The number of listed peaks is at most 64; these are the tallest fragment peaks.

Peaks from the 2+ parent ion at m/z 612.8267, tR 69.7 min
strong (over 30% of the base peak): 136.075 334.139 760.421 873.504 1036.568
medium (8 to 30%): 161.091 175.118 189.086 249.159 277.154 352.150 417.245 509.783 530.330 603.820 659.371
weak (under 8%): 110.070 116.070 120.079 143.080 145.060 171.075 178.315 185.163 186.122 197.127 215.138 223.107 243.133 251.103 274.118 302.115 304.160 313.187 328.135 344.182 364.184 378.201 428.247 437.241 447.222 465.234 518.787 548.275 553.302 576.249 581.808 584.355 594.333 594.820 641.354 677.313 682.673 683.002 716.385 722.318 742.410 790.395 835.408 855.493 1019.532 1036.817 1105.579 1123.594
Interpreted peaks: y1 175.118, y2 304.160, y3 417.245, y4 530.330, y5 659.371, y6 760.421, y7 873.504, y8 1036.568, y8^2 518.787, y9 1123.594, b2 189.086, b3 352.150, b4 465.234, y5-H2O 641.354, y6-H2O 742.410, y7-H2O 855.493, y7-H2O^2 428.247, y8-NH3 1019.532, y8-H2O^2 509.783, y9-H2O 1105.579, y9-H2O^2 553.302, b2-H2O 171.075, b3-H2O 334.139, b4-H2O 447.222, b5-H2O 548.275, b6-H2O 677.313, b7-H2O 790.395, a2 161.091, a4 437.241, prec-H2O^2 603.820, int. LT-H2O 197.127, int. LT 215.138, int. SY-CO 223.107, int. EL 243.133, int. YL-CO 249.159, int. SY 251.103, int. YL 277.154, int. LTE 344.182, int. SYL 364.184, int. YLT 378.201, immonium Y 136.075
Putative peptide: TSYLTELIER
ID confidence: near certain, 99%
Modified residues: none | Monoisotopic mass: 1223.6398 Da | Share of listed intensity explained: 90% | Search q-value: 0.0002 | Observed mass: 1223.639 Da | Order not fixed by the main ion series: none

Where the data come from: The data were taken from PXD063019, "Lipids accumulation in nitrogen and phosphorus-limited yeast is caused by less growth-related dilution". Species listed for the study: Yarrowia lipolytica and Rhodotorula toruloides. Sample details: strain: IFO0880; material: cells; method: label-free data-dependent acquisition, Orbitrap Fusion Lumos. Digestion enzyme: trypsin. Fragmentation type: HCD.